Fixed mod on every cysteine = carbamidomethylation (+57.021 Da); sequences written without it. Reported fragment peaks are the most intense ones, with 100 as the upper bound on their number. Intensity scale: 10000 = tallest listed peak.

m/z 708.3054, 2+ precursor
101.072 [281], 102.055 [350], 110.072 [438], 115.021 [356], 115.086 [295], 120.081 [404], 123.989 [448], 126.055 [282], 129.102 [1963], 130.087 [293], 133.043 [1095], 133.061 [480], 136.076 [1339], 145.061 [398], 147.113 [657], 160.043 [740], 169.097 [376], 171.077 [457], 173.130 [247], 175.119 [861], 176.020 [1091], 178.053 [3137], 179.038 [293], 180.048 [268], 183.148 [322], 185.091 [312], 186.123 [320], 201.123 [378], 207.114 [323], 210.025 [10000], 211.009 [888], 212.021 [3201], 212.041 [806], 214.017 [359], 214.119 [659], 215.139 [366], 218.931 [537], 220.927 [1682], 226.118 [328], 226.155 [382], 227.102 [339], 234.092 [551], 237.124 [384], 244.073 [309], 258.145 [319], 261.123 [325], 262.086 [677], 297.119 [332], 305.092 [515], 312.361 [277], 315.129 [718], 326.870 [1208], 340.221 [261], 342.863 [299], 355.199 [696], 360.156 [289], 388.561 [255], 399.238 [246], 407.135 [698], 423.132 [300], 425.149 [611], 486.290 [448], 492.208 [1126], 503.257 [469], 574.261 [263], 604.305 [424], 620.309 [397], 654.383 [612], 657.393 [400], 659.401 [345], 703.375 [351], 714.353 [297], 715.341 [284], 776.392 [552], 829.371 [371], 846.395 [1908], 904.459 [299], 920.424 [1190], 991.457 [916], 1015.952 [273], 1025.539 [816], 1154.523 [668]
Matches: {"CTYAGCVSDLNR": 0.99}
Mods: only the fixed ones
Theoretical neutral mass: 1414.5969 Da
Precursor error: -0.5 ppm
Cleavages seen: 6 of 11
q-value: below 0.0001
Observed mass: 1414.596 Da
Peak labels: 175.12 is y1 | 604.31 is y5 | 703.38 is y6 | 920.42 is y8 | 991.46 is y9 | 1154.52 is y10 | 262.09 is b2 | 425.15 is b3 | 244.07 is b2-H2O | 407.14 is b3-H2O | 133.04 is a1 | 234.09 is a2 | 136.08 is imm Y

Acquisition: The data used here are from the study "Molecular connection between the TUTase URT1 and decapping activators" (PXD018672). The sample material stems from Arabidopsis thaliana. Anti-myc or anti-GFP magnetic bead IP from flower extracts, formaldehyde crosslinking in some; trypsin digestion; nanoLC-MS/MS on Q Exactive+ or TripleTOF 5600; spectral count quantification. For digestion, trypsin was used.